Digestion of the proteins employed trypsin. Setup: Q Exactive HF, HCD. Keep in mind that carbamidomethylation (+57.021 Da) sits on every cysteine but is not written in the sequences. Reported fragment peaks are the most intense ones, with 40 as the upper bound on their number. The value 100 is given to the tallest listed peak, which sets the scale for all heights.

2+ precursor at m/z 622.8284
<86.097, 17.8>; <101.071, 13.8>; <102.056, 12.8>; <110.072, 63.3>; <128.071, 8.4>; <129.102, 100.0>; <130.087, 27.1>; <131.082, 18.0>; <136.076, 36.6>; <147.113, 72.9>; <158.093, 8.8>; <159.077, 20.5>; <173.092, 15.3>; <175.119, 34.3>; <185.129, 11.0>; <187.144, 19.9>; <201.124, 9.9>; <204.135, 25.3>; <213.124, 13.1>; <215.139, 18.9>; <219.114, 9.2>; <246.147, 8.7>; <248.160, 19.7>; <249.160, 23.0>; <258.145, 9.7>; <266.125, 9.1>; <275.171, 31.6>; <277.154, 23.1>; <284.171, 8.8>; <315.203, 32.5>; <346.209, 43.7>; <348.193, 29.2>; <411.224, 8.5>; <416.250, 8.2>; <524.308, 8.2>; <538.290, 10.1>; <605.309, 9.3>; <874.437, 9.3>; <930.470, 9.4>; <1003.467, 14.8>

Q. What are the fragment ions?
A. 147.113 (y1 +K), 315.203 (y3 +PA), 416.250 (y4 +T), 874.437 (y8), 1003.467 (y9 +E), 930.470 (b8), 129.102 (y1-H2O), 130.087 (y1-NH3), 201.124 (y2-NH3), 86.097 (imm. L/I), 101.071 (imm. Q), 102.056 (imm. E)

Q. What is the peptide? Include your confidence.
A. KLESNQETPAK, confident, 99%

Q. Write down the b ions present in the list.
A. b8.

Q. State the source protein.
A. Arrestin C-terminal-like domain-containing protein (arrd-25, Q17624, Caenorhabditis elegans), residues 244 to 254.